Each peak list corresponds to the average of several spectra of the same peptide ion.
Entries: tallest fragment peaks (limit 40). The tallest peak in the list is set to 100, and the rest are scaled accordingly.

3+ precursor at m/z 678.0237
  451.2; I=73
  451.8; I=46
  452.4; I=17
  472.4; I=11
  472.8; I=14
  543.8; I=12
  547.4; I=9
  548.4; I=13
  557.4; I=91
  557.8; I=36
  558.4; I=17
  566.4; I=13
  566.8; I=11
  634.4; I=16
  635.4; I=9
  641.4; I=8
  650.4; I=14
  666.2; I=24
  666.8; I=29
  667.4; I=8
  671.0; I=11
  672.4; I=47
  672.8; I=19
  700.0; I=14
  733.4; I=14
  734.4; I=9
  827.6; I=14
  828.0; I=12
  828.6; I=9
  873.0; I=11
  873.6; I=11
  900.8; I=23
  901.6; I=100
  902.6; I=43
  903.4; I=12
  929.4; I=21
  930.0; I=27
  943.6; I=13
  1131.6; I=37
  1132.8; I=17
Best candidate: LVIGQDGIM(+15.99)STPAVSC(+57.02)VIR (confidence 90%)
Modified residues: oxidation on M9 and carbamidomethylation on C16; Calculated mass: 2031.0493 Da; Intensity explained: 57%; Cleavages seen: 7 of 18
Ion assignments: [(451.2, "y8++"), (472.4, "b9++"), (547.4, "y4+"), (557.4, "b11-H2O++"), (566.4, "b11++"), (634.4, "y5+"), (641.4, "b13-H2O++"), (650.4, "b13++"), (672.4, "precursor-H2O+++"), (700.0, "b14++"), (733.4, "y6+"), (873.0, "b17++"), (901.6, "y8+"), (902.6, "y8+ isotope"), (929.4, "b18++"), (943.6, "b9+"), (1131.6, "b11+")]

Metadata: Sample origin: Danio rerio. Note that fragmentation was by CID. MS2 resolution: low (0.5 m/z tolerance).